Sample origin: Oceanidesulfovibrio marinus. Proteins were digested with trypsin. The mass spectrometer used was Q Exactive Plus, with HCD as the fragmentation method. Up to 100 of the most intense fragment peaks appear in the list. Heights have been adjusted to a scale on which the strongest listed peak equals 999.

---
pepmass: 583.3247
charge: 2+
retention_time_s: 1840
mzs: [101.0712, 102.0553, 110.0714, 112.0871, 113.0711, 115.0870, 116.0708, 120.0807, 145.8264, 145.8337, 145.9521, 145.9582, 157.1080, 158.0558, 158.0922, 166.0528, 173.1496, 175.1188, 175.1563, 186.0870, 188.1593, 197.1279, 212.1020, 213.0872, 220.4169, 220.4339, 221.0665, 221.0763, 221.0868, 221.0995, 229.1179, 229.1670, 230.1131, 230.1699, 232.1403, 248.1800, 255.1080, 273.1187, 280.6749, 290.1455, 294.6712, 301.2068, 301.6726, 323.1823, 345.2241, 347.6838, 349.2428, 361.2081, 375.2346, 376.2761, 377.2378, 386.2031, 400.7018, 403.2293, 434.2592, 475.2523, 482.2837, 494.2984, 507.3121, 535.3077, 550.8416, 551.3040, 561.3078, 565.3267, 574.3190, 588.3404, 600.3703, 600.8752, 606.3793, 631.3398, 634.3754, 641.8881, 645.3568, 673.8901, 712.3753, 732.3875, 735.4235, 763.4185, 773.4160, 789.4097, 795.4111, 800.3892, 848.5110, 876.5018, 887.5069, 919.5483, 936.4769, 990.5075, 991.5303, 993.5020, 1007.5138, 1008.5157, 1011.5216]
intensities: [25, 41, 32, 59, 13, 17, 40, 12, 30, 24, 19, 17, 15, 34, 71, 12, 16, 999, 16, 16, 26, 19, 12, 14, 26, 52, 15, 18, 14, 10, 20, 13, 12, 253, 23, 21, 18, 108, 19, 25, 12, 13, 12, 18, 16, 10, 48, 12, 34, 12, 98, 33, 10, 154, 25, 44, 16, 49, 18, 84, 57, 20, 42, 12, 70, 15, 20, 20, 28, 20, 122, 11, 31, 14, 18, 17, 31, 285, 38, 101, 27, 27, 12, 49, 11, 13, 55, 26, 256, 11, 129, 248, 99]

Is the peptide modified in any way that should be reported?
Yes. Mods: a TMT 6/10/11-plex tag on the N-terminus.

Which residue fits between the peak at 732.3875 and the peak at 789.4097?
Gap: 57.0222 | Match: glycine (G) | Residue mass: 57.0215

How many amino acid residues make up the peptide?
Its length is 8 residues.

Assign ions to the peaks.
175.1188: y1
290.1455: y2
403.2293: y3
631.3398: y5
732.3875: y6
789.4097: y7
377.2378: b1
434.2592: b2
535.3077: b3
634.3754: b4
763.4185: b5
876.5018: b6
991.5303: b7
157.1080: y1-H2O
158.0922: y1-NH3
273.1187: y2-NH3
386.2031: y3-NH3
349.2428: a1
507.3121: a3
606.3793: a4
735.4235: a5
848.5110: a6
574.3190: prec-H2O++
229.1179: internal VE
102.0553: Imm-E
112.0871: Imm-R-NH3
120.0807: Imm-F
230.1699: whole tag

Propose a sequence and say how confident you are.
[+229.1629]-FGTVEIDR
Est. probability: 99%
Could also be: none
Probably mixed in: [+229.1629]-MNIGQIM[+15.9949]ETHLGR, 3+, precursor 582.31. Ions: y2 232.1403, y3 345.2241, b2 475.2523, y4 482.2837, b3 588.3404, b4 645.3568, y6 712.3753, b5 773.4160